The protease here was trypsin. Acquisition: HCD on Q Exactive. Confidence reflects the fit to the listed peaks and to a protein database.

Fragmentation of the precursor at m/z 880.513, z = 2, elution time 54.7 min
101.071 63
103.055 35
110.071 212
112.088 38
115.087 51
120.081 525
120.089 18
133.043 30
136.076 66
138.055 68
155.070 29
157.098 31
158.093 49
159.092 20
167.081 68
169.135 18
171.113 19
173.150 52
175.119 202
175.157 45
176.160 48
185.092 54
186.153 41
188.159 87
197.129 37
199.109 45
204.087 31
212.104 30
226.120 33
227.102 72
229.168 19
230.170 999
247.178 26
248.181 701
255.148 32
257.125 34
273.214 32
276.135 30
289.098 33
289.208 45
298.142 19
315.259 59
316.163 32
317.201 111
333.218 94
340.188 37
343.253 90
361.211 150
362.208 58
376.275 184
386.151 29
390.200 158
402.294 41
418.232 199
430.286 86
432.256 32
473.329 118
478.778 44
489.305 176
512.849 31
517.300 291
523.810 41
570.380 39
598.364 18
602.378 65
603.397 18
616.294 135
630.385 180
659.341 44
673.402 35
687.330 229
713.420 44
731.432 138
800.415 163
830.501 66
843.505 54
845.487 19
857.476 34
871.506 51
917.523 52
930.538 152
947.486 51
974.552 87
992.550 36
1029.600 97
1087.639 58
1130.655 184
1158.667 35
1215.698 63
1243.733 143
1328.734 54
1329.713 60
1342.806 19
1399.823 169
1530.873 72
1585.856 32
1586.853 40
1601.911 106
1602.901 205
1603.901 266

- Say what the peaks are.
  175.119 is y(1), 432.256 is y(4), 673.402 is y(7), 843.505 is y(9), 930.538 is y(10), 1029.600 is y(11), 1130.655 is y(12), 1243.733 is y(13), 1342.806 is y(14), 1399.823 is y(15), 361.211 is b(1), 418.232 is b(2), 517.300 is b(3), 630.385 is b(4), 731.432 is b(5), 830.501 is b(6), 974.552 is b(8), 1087.639 is b(9), 1158.667 is b(10), 1215.698 is b(11), 158.093 is y(1)-17, 316.163 is y(3)-17, 713.420 is b(5)-18, 333.218 is a(1), 489.305 is a(3), 871.506 is precursor-18(2+), 112.088 is immonium R-17, 230.170 is intact tag

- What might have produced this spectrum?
  [+229.1629]-MGVITVSGLAGLVSAR (strong)